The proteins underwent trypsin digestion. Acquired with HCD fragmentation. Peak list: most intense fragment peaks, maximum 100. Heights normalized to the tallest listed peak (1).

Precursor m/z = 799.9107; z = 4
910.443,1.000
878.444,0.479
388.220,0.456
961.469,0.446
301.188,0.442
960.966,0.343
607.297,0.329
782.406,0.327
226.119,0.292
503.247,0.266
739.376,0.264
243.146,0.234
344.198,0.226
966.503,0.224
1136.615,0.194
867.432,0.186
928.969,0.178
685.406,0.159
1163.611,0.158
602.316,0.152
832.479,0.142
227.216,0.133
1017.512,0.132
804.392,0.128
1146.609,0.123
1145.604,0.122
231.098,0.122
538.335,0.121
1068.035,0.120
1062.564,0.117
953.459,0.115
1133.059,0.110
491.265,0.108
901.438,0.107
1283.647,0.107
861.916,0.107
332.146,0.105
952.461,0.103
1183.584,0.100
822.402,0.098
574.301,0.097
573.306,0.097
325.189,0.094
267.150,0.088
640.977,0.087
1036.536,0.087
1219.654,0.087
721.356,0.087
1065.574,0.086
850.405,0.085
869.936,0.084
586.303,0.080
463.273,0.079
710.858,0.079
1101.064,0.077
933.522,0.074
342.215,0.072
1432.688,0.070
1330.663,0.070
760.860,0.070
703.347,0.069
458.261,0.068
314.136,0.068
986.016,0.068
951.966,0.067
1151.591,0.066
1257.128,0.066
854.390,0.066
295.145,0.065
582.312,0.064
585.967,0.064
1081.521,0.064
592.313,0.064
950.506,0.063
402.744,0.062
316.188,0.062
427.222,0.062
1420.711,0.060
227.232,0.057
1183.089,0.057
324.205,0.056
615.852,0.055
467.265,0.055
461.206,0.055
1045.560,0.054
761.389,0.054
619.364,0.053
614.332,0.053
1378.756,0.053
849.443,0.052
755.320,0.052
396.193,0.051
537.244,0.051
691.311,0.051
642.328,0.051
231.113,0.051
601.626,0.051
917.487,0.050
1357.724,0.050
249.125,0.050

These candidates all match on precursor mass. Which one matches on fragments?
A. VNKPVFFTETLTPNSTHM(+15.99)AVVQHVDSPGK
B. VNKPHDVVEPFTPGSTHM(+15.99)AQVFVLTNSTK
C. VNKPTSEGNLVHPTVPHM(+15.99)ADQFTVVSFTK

A, sequence VNKPVFFTETLTPNSTHM(+15.99)AVVQHVDSPGK.

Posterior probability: 99%
Explained peaks: TE internal (231.098), FT-H2O internal (231.113), NK internal (243.146), FT internal (249.125), FF-CO internal (267.150), FF internal (295.145), y3 (301.188), TET-H2O internal (314.136), TLT internal (316.188), b3-H2O (324.205), b3-NH3 (325.189), TET internal (332.146), b3 (342.215), PVF internal (344.198), y4 (388.220), FFT internal (396.193), b8-H2O^2+ (458.261), b8^2+ (467.265), PVFF internal (491.265), y5 (503.247), PNSTH internal (537.244), b5 (538.335), b10-H2O^2+ (573.306), b10^2+ (582.312), PVFFT internal (592.313), y6 (602.316), y17^3+ (607.297), y18^3+ (640.977), y12^2+ (642.328), b6 (685.406), y13^2+ (710.858), y7-H2O (721.356), y7 (739.376), y14^2+ (761.389), b7 (832.479), y8-NH3 (850.405), y16^2+ (861.916), y8 (867.432), y17-CH4SO^2+ (878.444), y17-H2O^2+ (901.438), y17^2+ (910.443), y18-CH4SO^2+ (928.969), b8 (933.522), y18-H2O^2+ (951.966), y18-H2O^2+ 13C (952.461), y18^2+ (960.966), y18^2+ 13C (961.469), y9 (966.503), y19^2+ (1017.512), b9 (1062.564), y10 (1065.574), y20^2+ (1068.035), y11 (1136.615), b10-H2O (1145.604), b10-H2O 13C (1146.609), b10 (1163.611), y22^2+ (1183.089), y22^2+ 13C (1183.584), y12-CH4SO (1219.654), y12 (1283.647), y13 (1420.711)